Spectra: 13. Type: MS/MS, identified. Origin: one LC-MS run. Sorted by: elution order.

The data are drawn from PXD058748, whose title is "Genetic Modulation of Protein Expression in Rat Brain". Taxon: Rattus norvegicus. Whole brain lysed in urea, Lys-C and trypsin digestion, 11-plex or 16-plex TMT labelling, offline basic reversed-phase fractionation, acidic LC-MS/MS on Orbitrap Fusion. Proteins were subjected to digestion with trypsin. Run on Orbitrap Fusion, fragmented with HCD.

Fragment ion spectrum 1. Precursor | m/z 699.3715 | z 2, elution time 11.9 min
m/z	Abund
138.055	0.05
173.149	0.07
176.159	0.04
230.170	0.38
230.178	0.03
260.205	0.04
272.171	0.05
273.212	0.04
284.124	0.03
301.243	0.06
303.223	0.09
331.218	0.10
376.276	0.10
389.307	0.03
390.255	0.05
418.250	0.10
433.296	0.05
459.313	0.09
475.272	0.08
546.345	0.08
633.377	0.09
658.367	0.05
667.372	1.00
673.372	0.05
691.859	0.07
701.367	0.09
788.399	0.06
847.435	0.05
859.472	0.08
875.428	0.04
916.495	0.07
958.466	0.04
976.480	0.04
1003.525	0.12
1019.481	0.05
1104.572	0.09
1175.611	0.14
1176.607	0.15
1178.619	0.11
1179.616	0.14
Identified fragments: 667.372 -> precursor-CH4SO++, 230.170 -> cleaved tag, 1003.525 -> y8-CH4SO, 331.218 -> b1, 376.276 -> y1, 418.250 -> b2, 701.367 -> b5, 633.377 -> y4-CH4SO, 459.313 -> y2-CH4SO, 303.223 -> a1, 546.345 -> y3-CH4SO, 475.272 -> b3, 859.472 -> y6-CH4SO, 916.495 -> y7-CH4SO, 788.399 -> b6, 390.255 -> a2, 847.435 -> a7, 673.372 -> a5, 875.428 -> b7, 958.466 -> b8-CH4SO
Ranked matches:
* (+229.16)-TSGPESSM(+15.99)K(+229.16)	almost certain
Elemental formula: C52[13C]8H102N12[15N]2O21S
Share of listed intensity explained: 67%
Cleavages seen: 7 of 8

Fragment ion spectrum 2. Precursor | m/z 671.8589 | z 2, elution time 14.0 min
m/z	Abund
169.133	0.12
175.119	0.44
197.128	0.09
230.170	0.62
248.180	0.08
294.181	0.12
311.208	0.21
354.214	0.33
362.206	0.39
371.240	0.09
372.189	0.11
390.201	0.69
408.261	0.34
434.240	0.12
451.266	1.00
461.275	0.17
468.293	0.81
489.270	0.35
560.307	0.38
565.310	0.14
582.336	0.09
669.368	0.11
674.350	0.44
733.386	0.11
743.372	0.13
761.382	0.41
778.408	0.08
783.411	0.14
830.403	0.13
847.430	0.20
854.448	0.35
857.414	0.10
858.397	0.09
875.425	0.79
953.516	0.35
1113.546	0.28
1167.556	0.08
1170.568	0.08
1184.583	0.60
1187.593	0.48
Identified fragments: 451.266 -> y4-NH3, 468.293 -> y4, 875.425 -> b6, 390.201 -> b1, 230.170 -> cleaved tag, 175.119 -> y1, 674.350 -> b4, 761.382 -> b5, 362.206 -> a1, 560.307 -> b3, 953.516 -> y9, 489.270 -> b2, 854.448 -> y8, 354.214 -> y3-NH3, 847.430 -> a6, 461.275 -> a2, 565.310 -> y5-NH3, 783.411 -> y7, 743.372 -> b5-H2O, 294.181 -> internal PPV, 169.133 -> internal PV-CO, 733.386 -> a5, 372.189 -> internal VANS, 669.368 -> y6, 857.414 -> b6-H2O, 858.397 -> b6-NH3, 582.336 -> y5, 197.128 -> internal PV, 371.240 -> y3
Ranked matches:
* (+229.16)-C(+57.02)VANSNPPVR	almost certain
Elemental formula: C53[13C]4H96N17[15N]O17S
Share of listed intensity explained: 79%
Cleavages seen: 8 of 9

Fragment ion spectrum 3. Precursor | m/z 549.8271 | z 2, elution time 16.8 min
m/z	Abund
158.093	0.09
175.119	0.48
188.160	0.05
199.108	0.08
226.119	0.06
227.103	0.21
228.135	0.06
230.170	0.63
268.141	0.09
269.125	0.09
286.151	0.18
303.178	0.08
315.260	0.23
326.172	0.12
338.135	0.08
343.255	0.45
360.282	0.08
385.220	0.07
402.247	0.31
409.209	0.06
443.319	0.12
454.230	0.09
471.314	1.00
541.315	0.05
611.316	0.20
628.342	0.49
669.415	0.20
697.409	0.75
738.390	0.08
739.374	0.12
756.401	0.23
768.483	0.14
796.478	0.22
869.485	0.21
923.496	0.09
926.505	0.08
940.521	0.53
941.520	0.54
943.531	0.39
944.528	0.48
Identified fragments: 471.314 -> b2, 697.409 -> b4, 230.170 -> cleaved tag, 628.342 -> y5, 175.119 -> y1, 343.255 -> b1, 402.247 -> y3, 315.260 -> a1, 756.401 -> y6, 796.478 -> b5, 227.103 -> internal PE, 669.415 -> a4, 611.316 -> y5-NH3, 286.151 -> y2-NH3, 768.483 -> a5, 739.374 -> y6-NH3, 443.319 -> a2, 326.172 -> internal PEV, 454.230 -> internal QPEV, 158.093 -> y1-NH3, 738.390 -> y6-H2O, 303.178 -> y2, 199.108 -> internal PE-CO, 385.220 -> y3-NH3, 226.119 -> internal QP, 228.135 -> internal VQ, 541.315 -> precursor-NH3++
Ranked matches:
* (+229.16)-LQPEVQR	almost certain
Elemental formula: C45[13C]4H84N13[15N]O14
Share of listed intensity explained: 71%
Cleavages seen: 5 of 6

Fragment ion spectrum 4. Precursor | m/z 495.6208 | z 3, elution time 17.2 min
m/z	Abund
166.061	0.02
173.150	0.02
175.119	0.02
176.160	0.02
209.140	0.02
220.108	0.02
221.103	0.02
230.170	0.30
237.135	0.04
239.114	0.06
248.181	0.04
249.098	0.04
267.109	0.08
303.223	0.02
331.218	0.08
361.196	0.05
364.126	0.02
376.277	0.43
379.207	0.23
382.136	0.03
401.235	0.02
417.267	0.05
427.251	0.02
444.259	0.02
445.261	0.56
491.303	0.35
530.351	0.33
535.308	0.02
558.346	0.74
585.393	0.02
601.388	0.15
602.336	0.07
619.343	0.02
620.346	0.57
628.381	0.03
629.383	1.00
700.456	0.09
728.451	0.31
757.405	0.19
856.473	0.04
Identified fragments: 629.383 -> b4, 558.346 -> b3, 620.346 -> y3, 445.261 -> b2, 376.277 -> y1, 491.303 -> y2, 530.351 -> a3, 728.451 -> b5, 230.170 -> cleaved tag, 379.207 -> y4++, 757.405 -> y4, 601.388 -> a4, 700.456 -> a5, 331.218 -> b1, 267.109 -> internal HE, 602.336 -> y3-H2O, 239.114 -> internal HE-CO, 417.267 -> a2, 249.098 -> internal HE-H2O, 856.473 -> y5, 237.135 -> internal VH, 382.136 -> internal HED, 364.126 -> internal HED-H2O, 303.223 -> a1, 427.251 -> b2-H2O, 209.140 -> internal VH-CO
Ranked matches:
* (+229.16)-TNLAVHEDK(+229.16)	almost certain
Elemental formula: C59[13C]8H111N15[15N]2O20
Share of listed intensity explained: 94%
Cleavages seen: 8 of 8

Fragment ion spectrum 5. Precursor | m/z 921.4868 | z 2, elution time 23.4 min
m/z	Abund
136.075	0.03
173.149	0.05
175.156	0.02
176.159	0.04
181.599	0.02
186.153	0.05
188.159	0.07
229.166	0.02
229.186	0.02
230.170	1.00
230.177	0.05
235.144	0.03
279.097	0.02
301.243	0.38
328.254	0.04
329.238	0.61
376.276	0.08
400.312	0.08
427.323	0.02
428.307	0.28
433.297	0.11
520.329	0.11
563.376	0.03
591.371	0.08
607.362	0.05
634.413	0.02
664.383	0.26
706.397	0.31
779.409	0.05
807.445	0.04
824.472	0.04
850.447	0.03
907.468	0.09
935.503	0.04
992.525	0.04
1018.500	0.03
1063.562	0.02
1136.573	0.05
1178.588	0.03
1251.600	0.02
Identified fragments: 230.170 -> cleaved tag, 329.238 -> b1, 301.243 -> a1, 706.397 -> b4, 428.307 -> b2, 664.383 -> y5, 520.329 -> y3, 433.297 -> y2, 907.468 -> y8, 591.371 -> b3, 400.312 -> a2, 376.276 -> y1, 607.362 -> y4, 779.409 -> y6, 1136.573 -> y10, 807.445 -> b5, 935.503 -> b6, 992.525 -> b7, 1178.588 -> b9, 136.075 -> Y immonium, 850.447 -> y7, 563.376 -> a3, 1018.500 -> y9-NH3, 279.097 -> internal YD, 1251.600 -> y11, 1063.562 -> b8
Ranked matches:
* (+229.16)-VVYDTQGADGSSGK(+229.16)	almost certain
Elemental formula: C73[13C]8H130N18[15N]2O28
Share of listed intensity explained: 89%
Cleavages seen: 13 of 13

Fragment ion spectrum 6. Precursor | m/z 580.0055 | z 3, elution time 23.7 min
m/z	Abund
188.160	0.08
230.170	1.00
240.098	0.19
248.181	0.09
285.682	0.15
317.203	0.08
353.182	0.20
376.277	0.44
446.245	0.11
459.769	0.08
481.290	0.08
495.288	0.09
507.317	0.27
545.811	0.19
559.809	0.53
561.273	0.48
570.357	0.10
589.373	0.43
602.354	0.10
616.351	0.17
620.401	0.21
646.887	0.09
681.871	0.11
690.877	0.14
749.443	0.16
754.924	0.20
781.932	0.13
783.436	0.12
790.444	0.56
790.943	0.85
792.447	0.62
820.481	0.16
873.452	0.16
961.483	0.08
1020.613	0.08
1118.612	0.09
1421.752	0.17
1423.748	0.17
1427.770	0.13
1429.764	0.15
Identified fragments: 230.170 -> cleaved tag, 559.809 -> b6++, 561.273 -> b3, 376.277 -> y1, 589.373 -> y6++, 507.317 -> y2, 620.401 -> y3, 616.351 -> b7++, 749.443 -> y4, 820.481 -> y5, 446.245 -> b2, 681.871 -> b8++, 495.288 -> b5++, 1118.612 -> b6, 646.887 -> y7++, 459.769 -> b4++, 317.203 -> b1
Ranked matches:
* (+229.16)-SEDK(+229.16)AEIMK(+229.16)	almost certain
Elemental formula: C67[13C]12H135N14[15N]3O23S
Share of listed intensity explained: 49%
Cleavages seen: 8 of 8

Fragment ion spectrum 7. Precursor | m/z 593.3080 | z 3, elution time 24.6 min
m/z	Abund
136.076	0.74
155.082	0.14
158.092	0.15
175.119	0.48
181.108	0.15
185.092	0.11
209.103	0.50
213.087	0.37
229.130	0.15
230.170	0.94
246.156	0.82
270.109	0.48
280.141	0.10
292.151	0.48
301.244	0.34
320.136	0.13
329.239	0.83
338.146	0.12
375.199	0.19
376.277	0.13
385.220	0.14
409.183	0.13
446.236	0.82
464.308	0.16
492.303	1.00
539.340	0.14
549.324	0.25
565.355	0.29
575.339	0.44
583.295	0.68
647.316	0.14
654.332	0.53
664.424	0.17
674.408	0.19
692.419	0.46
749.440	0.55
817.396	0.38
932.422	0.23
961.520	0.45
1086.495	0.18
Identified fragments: 492.303 -> b2, 230.170 -> cleaved tag, 329.239 -> b1, 446.236 -> y4, 246.156 -> y2, 136.076 -> Y immonium, 583.295 -> y5, 749.440 -> b5, 654.332 -> y6, 209.103 -> internal AH, 270.109 -> internal GPD, 292.151 -> y5++, 175.119 -> y1, 692.419 -> b4, 961.520 -> b7, 575.339 -> b3-H2O, 817.396 -> y7, 213.087 -> internal PD, 301.244 -> a1, 565.355 -> a3, 932.422 -> y8, 674.408 -> b4-H2O, 375.199 -> y3, 1086.495 -> y10, 664.424 -> a4, 464.308 -> a2, 229.130 -> y2-NH3, 181.108 -> internal AH-CO, 158.092 -> y1-NH3, 155.082 -> internal GP, 320.136 -> internal HAE-H2O, 409.183 -> internal AHAE, 338.146 -> internal HAE, 185.092 -> internal PD-CO, 280.141 -> internal AHA
Ranked matches:
* (+229.16)-VYTVGPDYAHAEAR	almost certain
Elemental formula: C77[13C]4H121N20[15N]O24
Share of listed intensity explained: 95%
Cleavages seen: 12 of 13

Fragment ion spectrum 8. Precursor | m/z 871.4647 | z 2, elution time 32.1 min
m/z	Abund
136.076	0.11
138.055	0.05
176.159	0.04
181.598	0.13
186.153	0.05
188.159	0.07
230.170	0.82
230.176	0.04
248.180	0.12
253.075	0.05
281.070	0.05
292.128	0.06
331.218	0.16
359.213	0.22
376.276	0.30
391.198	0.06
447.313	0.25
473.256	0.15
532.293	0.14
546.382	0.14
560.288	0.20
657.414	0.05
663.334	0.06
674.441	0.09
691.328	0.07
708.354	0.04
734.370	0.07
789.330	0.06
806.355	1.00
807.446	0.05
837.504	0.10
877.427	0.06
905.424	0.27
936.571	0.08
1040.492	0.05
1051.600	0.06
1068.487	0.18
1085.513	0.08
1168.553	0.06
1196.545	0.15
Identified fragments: 806.355 -> b5, 230.170 -> cleaved tag, 376.276 -> y1, 905.424 -> b6, 447.313 -> y2, 359.213 -> b1, 560.288 -> b3, 1068.487 -> b7, 331.218 -> a1, 473.256 -> b2, 1196.545 -> b8, 546.382 -> y3, 532.293 -> a3, 136.076 -> Y immonium, 837.504 -> y5, 674.441 -> y4, 936.571 -> y6, 691.328 -> b4, 663.334 -> a4, 789.330 -> b5-NH3, 292.128 -> internal YQ, 877.427 -> a6, 1168.553 -> a8, 1051.600 -> y7, 391.198 -> internal VYQ, 657.414 -> y4-NH3, 1040.492 -> a7
Ranked matches:
* (+229.16)-ENSMDVYQVAK(+229.16)	almost certain
Elemental formula: C70[13C]8H126N16[15N]2O24S
Share of listed intensity explained: 85%
Cleavages seen: 10 of 10

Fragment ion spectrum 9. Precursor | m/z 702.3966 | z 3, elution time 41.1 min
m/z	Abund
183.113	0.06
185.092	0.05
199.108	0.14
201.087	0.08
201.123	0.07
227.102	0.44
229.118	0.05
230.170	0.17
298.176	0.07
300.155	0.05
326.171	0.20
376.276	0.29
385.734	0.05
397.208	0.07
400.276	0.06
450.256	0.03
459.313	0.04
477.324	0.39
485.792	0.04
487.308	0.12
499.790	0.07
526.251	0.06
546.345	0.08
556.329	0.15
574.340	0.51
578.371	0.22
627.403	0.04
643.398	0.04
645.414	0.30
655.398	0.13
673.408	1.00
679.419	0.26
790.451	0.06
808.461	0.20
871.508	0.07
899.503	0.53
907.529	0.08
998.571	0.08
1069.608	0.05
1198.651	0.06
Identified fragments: 673.408 -> b5, 899.503 -> b7, 574.340 -> b4, 227.102 -> internal PE, 477.324 -> y2, 645.414 -> a5, 376.276 -> y1, 679.419 -> y4, 578.371 -> y3, 808.461 -> y5, 326.171 -> internal VPE, 230.170 -> cleaved tag, 556.329 -> b4-H2O, 199.108 -> internal PE-CO, 655.398 -> b5-H2O, 487.308 -> b3, 998.571 -> b8, 907.529 -> y6, 546.345 -> a4, 201.087 -> internal AE, 201.123 -> internal LS, 871.508 -> a7, 397.208 -> internal PEVA, 400.276 -> b2, 790.451 -> y5-H2O, 526.251 -> internal PEVAE, 1198.651 -> b10, 183.113 -> internal LS-H2O, 1069.608 -> b9, 300.155 -> internal EVA, 229.118 -> internal EV, 459.313 -> a3
Ranked matches:
* (+229.16)-GLSSVPEVAEVETTTK(+229.16)	almost certain
Elemental formula: C86[13C]8H159N19[15N]2O32
Share of listed intensity explained: 94%
Cleavages seen: 13 of 15

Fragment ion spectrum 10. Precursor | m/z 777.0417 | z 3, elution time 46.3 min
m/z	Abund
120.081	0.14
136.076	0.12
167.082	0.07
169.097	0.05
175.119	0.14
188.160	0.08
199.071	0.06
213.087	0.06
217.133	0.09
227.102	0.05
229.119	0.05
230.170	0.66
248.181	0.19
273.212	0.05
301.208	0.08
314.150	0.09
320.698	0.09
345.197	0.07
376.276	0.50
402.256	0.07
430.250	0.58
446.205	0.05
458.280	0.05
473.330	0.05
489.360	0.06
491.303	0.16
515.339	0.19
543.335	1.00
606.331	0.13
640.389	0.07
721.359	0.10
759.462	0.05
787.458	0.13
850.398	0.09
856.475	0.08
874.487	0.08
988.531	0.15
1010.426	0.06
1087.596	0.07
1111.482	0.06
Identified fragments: 543.335 -> b3, 230.170 -> cleaved tag, 430.250 -> b2, 376.276 -> y1, 515.339 -> a3, 491.303 -> y2, 988.531 -> b7, 120.081 -> F immonium, 606.331 -> y3, 787.458 -> b5, 721.359 -> y4, 850.398 -> y5, 301.208 -> b1, 856.475 -> b6-H2O, 874.487 -> b6, 1087.596 -> b8, 640.389 -> b4, 402.256 -> a2, 1111.482 -> y7, 1010.426 -> y6, 446.205 -> internal PFSN, 273.212 -> a1, 759.462 -> a5
Ranked matches:
* (+229.16)-AEIPFSNVMTC(+57.02)EDDDK(+229.16)	almost certain
Elemental formula: C93[13C]8H159N21[15N]2O35S2
Share of listed intensity explained: 77%
Cleavages seen: 15 of 15

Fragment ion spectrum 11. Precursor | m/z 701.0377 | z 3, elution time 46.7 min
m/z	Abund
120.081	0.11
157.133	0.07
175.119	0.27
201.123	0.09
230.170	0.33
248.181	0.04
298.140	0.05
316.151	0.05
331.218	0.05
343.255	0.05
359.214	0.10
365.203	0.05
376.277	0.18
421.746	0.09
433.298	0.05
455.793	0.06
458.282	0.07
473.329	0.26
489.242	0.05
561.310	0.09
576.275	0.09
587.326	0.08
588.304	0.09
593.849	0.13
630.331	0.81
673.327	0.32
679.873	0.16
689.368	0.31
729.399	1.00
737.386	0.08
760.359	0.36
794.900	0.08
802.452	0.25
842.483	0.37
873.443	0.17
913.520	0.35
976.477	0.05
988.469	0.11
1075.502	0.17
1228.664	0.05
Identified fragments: 729.399 -> b5, 630.331 -> b4, 842.483 -> b6, 760.359 -> y8, 913.520 -> b7, 230.170 -> cleaved tag, 673.327 -> y7, 175.119 -> y1, 873.443 -> y9, 1075.502 -> y11, 988.469 -> y10, 359.214 -> b1, 576.275 -> y6, 201.123 -> internal LS, 458.282 -> b2, 489.242 -> y5, 1228.664 -> b10, 331.218 -> a1, 298.140 -> internal LSD-H2O, 316.151 -> internal LSD
Ranked matches:
* (+229.16)-EVGDVIALSDISPSGAADR	almost certain
Elemental formula: C86[13C]4H150N23[15N]O33
Share of listed intensity explained: 68%
Cleavages seen: 14 of 18

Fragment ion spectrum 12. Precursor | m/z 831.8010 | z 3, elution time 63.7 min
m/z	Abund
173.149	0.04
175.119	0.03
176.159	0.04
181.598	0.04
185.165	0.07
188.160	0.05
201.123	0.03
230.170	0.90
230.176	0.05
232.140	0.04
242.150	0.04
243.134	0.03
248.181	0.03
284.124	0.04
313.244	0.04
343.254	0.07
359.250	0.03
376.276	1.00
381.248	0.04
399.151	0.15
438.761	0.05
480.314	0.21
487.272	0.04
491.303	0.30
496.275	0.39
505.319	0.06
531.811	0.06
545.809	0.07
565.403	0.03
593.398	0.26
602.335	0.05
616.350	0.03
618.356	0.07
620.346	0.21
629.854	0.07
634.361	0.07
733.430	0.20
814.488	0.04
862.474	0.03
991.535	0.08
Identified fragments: 376.276 -> y1, 230.170 -> cleaved tag, 496.275 -> b7++, 593.398 -> b3, 480.314 -> b2, 733.430 -> y4, 399.151 -> internal PADD, 991.535 -> b7, 629.854 -> b10-H2O++, 634.361 -> y3, 343.254 -> b1, 545.809 -> b8++, 505.319 -> y2, 438.761 -> b6++, 487.272 -> b7-H2O++, 381.248 -> b5++, 284.124 -> internal PAD, 359.250 -> y1-NH3, 565.403 -> a3, 616.350 -> y3-H2O, 201.123 -> internal SI, 862.474 -> y5, 243.134 -> internal IE
Ranked matches:
* (+229.16)-LHLPADDVVSIIEEVEEK(+229.16)	almost certain
Elemental formula: C106[13C]8H187N23[15N]2O36
Share of listed intensity explained: 76%
Cleavages seen: 12 of 17

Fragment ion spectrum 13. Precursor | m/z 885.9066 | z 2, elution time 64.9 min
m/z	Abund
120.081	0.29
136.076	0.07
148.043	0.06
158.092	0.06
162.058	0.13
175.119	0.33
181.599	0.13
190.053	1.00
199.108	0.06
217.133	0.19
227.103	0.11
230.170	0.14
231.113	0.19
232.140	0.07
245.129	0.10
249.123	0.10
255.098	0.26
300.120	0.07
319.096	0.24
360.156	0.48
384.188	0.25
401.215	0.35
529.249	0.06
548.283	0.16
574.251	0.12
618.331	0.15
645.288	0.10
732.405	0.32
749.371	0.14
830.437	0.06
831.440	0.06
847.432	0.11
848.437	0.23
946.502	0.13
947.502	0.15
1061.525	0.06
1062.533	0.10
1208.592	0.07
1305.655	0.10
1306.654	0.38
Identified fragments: 190.053 -> b1, 360.156 -> internal PFD, 401.215 -> y3, 175.119 -> y1, 732.405 -> y6, 120.081 -> F immonium, 255.098 -> b2-CH4SO, 384.188 -> y3-NH3, 319.096 -> b2, 217.133 -> internal FP-CO, 548.283 -> y4, 947.502 -> y8 M+1, 162.058 -> a1, 946.502 -> y8, 574.251 -> internal PFDVD, 227.103 -> internal PE, 847.432 -> y7, 245.129 -> internal FP, 645.288 -> internal PFDVDA, 1305.655 -> y11, 1208.592 -> y10, 158.092 -> y1-NH3, 199.108 -> internal PE-CO, 1061.525 -> y9
Ranked matches:
* (+42.01)-M(+15.99)EFPFDVDALFPER	almost certain
Elemental formula: C82H115N17O25S
Share of listed intensity explained: 72%
Cleavages seen: 11 of 13